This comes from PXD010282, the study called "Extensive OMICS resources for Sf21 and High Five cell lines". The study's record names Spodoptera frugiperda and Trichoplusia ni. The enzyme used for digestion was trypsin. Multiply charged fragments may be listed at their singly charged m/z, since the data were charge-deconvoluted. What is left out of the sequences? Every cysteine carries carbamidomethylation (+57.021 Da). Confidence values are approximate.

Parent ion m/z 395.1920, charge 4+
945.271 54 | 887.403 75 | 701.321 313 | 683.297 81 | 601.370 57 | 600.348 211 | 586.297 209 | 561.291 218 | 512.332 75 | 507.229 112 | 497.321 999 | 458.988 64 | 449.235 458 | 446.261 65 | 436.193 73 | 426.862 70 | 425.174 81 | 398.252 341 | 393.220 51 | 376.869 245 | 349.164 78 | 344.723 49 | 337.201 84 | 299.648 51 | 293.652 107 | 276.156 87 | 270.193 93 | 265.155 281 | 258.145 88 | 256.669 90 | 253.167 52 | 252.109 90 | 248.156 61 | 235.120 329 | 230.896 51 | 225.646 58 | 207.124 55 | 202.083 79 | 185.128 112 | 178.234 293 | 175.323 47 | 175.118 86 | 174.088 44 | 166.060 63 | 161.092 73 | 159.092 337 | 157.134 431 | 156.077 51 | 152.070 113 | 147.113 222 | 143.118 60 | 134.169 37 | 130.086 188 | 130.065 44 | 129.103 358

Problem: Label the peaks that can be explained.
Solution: 147.11 y1 +K; 248.16 y2 +T; 449.24 y5 +GSG; 586.30 y6 +H; 293.65 y6^2; 701.32 y7 +N[+0.9840]; 887.40 y8 +W; 349.16 y10^3 +SA; 185.13 b2 +LA; 129.10 y1-H2O; 130.09 y1-NH3; 157.13 a2; 202.08 internal-GSG; 436.19 internal-PHNS; 507.23 internal-PHNSA; 159.09 immonium W

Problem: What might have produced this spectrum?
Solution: LAPHNSAWN[+0.9840]HGSGTK
How sure: near certain, 98%
Other contenders: none

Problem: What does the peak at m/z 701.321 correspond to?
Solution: Assignment for m/z 701.321: y7, i.e. the last 7 residues (NHGSGTK), charge 1+.

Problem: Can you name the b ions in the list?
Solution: b2.